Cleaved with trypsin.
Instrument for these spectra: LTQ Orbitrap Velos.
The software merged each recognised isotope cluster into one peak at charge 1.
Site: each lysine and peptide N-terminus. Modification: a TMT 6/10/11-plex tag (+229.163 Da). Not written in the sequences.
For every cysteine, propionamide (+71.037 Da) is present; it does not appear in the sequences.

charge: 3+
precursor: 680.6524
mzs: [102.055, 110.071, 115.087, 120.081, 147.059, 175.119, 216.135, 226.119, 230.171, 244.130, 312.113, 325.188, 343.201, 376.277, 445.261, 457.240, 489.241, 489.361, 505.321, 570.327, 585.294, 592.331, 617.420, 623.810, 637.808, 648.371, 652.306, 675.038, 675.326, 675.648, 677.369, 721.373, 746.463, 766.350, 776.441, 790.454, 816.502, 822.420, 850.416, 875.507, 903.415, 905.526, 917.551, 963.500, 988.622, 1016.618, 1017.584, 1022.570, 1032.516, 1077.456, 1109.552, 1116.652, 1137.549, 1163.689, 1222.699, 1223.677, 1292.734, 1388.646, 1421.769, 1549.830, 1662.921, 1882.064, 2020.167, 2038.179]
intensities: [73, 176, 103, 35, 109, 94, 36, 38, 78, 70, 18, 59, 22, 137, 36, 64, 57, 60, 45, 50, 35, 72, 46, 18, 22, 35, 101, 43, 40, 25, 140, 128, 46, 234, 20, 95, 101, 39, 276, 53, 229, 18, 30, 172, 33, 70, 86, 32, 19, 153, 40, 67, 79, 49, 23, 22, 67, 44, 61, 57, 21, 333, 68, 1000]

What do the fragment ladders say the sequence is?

The precursor has m/z 680.6524 and charge 3+, which gives a neutral mass of 2038.935 Da.

Starting from water plus a proton (19.018), the y series reads from the C-terminus:
y1 175.119: +156.101 = R
y(n) 489.241: +314.122 = possibly Q + W (order not shown)
y(n) 652.306: +163.065 = Y
y(n) 766.350: +114.044 = N
y(n) 903.415: +137.065 = H
y(n) 1077.456: +174.041 = C(+71.04)
The gap from the last y ion to the whole peptide (MH+) is 962.49, which corresponds to a stretch that the mass alone does not identify

b ladder, read from the N-terminal end, beginning with a proton (1.007):
b(n) 445.261: +444.254 = possibly N + T, or Q + S, after taking off the terminal +229.16 (order not shown)
b(n) 592.331: +147.070 = F
b(n) 721.373: +129.042 = E
b(n) 850.416: +129.043 = E
b(n) 963.500: +113.084 = L/I
b(n) 1137.549: +174.049 = C(+71.04)
b(n) 1388.646: +251.097 = possibly H + N (order not shown)

Putting the steps together: {444.254}FEELCHNY{314.122}R. This is not a full sequence. I and L are not distinguished.

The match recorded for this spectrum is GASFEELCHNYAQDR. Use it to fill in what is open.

(tmt)-GAS accounts for the 444.254 gap (calc. 444.254).
AQD accounts for the 314.122 gap (calc. 314.123).
The peptide's calculated mass is 2038.937 Da.

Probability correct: 0.99
Ions assigned:
102.055  immonium E
110.071  immonium H
120.081  immonium F
175.119  y1+
230.171  intact tag
445.261  b3+
489.241  y4+
592.331  b4+
637.808  b9++
652.306  y5+
721.373  b5+
766.350  y6+
822.420  a6+
850.416  b6+
903.415  y7+
963.500  b7+
1077.456  y8+
1109.552  a8+
1137.549  b8+
1388.646  b10+